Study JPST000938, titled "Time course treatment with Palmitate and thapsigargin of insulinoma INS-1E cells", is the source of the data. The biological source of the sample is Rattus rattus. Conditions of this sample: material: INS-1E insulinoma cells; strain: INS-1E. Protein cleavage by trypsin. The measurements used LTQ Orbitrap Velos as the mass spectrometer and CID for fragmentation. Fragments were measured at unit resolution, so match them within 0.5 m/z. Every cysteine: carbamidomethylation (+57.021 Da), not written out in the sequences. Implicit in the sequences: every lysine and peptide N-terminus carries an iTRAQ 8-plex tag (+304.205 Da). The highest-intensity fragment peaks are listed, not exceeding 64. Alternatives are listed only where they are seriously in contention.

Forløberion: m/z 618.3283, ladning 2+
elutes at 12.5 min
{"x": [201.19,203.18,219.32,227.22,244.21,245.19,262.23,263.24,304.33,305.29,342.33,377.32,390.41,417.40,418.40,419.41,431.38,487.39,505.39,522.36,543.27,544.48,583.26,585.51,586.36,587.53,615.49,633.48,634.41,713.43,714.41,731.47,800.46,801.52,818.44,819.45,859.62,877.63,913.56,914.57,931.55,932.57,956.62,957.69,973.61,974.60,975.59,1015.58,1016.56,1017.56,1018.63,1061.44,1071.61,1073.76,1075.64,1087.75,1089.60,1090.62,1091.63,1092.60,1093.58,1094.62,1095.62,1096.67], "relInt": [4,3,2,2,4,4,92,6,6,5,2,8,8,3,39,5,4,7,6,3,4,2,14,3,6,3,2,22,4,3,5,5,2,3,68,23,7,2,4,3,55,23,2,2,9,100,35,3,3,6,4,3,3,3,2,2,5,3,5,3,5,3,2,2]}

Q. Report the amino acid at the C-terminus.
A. Arginine (R)

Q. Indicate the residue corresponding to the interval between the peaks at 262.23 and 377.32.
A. Spacing 115.09 -> aspartate (D), residue mass 115.03.

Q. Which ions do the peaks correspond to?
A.
244.21: y2-H2O
262.23: y2
377.32: y3
390.41: a1
418.40: b1
419.41: b1 M+1
487.39: b2-H2O
505.39: b2
586.36: y5-NH3
587.53: y5-NH3 M+1
615.49: b3-H2O
633.48: b3
634.41: b3 M+1
714.41: y6-NH3
731.47: y6
800.46: y7-H2O
818.44: y7
819.45: y7 M+1
859.62: b5
956.62: b6-H2O
974.60: b6
975.59: b6 M+1

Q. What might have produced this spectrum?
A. ISQPEDSR (prob. 98%)

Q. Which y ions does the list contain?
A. y2, y3, y6 and y7.

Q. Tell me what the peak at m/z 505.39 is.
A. The peak at m/z 505.39 comes from b2, that is, the first 2 residues (IS), charge 1+.

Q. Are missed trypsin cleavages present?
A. Missed cleavages: none.